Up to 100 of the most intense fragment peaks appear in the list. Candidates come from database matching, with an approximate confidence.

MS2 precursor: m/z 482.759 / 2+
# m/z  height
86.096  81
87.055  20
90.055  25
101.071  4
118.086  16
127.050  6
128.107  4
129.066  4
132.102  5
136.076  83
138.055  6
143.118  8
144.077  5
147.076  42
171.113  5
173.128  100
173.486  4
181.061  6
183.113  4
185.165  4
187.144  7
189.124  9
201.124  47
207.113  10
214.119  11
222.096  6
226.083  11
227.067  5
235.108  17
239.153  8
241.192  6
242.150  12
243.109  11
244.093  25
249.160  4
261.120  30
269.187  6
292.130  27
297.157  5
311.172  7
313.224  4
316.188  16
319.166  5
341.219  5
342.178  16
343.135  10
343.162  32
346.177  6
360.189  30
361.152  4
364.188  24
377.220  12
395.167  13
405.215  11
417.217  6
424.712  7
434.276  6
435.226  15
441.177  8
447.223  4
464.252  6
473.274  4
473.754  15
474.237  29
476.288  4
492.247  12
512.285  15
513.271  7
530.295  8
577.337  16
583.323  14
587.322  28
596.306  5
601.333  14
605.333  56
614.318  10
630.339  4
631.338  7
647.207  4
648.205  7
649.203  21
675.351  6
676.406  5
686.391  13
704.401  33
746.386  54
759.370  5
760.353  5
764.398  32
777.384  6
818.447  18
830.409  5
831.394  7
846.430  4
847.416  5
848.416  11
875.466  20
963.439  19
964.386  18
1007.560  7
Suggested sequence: SLYAGLVNGA 0.99
PTMs: none
Calculated monoisotopic mass: 963.5025 Da
Share of listed intensity explained: 67%
Bond coverage: 8 of 9
Protein match: Rho guanine nucleotide exchange factor 10 (ARHGEF10, O15013)
Position in protein: 1034-1043
Precursor neutral mass: 963.503 Da
Fragment ions: 86.10 is L/I immonium | 87.06 is N immonium | 90.06 is y1 | 129.07 is y2-H2O | 136.08 is Y immonium | 143.12 is internal GL-CO | 147.08 is y2 | 171.11 is internal GL | 173.13 is a2 | 183.11 is b2-H2O | 201.12 is b2 | 207.11 is internal YA-CO | 214.12 is internal VN | 235.11 is internal YA | 242.15 is internal AGL | 243.11 is y3-H2O | 244.09 is y3-NH3 | 261.12 is y3 | 292.13 is internal YAG | 341.22 is internal AGLV | 342.18 is y4-H2O | 343.16 is y4-NH3 | 346.18 is b3-H2O | 360.19 is y4 | 364.19 is b3 | 405.22 is internal LYAG | 417.22 is b4-H2O | 435.23 is b4 | 464.25 is a5 | 473.27 is y5 | 473.75 is parent-H2O^2 | 492.25 is b5 | 513.27 is y6-NH3 | 530.30 is y6 | 577.34 is a6 | 587.32 is b6-H2O | 601.33 is y7 | 605.33 is b6 | 676.41 is a7 | 686.39 is b7-H2O | 704.40 is b7 | 764.40 is y8 | 818.45 is b8 | 875.47 is b9

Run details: Sample species: Homo sapiens. Sample conditions: run type: fraction series; strain: SK-N-MC expressing HLA-A*02:01; material: cells; health: Ewing sarcoma; treatment: untreated; extract: HLA class I peptides (bb7.2 immunoprecipitation); fraction: 10. Peptides analyzed as is, no protease digest. Spectra from Orbitrap Fusion.